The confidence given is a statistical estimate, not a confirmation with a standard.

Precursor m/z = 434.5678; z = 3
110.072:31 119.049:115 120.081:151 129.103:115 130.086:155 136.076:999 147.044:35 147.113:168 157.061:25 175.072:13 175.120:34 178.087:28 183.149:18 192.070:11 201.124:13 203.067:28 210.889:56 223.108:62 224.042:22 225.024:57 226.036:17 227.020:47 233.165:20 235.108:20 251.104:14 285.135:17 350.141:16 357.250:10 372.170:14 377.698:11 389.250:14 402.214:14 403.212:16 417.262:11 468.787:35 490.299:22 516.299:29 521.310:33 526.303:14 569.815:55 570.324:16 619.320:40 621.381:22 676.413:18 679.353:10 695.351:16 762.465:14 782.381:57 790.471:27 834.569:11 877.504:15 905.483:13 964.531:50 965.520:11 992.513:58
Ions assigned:
y1	147.113
y3	357.250
y5	676.413
y7++	468.787
y8++	526.303
y9++	569.815
b2	251.104
b6	782.381
y1-H2O	129.103
y1-NH3	130.086
a2	223.108
internal SD-CO	175.072
internal SD	203.067
internal FIR	417.262
immonium F	120.081
immonium Y	136.076
Candidates, best first:
* YSDFIRYPIK, probability 99%
Modifications: none
Elemental formula: C63H92N14O16
Theoretical neutral mass: 1300.6816 Da
Bonds covered: 7 of 9
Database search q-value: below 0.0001
From protein: Chaperone protein HtpG (htpG, P46208)
Residues: 198-207
Precursor neutral mass: 1300.682 Da
Residues whose order the peaks leave open: F4-I5, P8-I9

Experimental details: Material from Bacillus subtilis subsp. subtilis str. 168 was analysed. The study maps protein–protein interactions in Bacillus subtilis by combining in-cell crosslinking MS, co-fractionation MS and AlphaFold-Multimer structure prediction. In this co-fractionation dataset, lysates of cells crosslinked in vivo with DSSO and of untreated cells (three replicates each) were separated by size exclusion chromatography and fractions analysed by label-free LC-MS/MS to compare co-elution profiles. The sample: strain: 168. Digest: trypsin. Acquired on Q Exactive.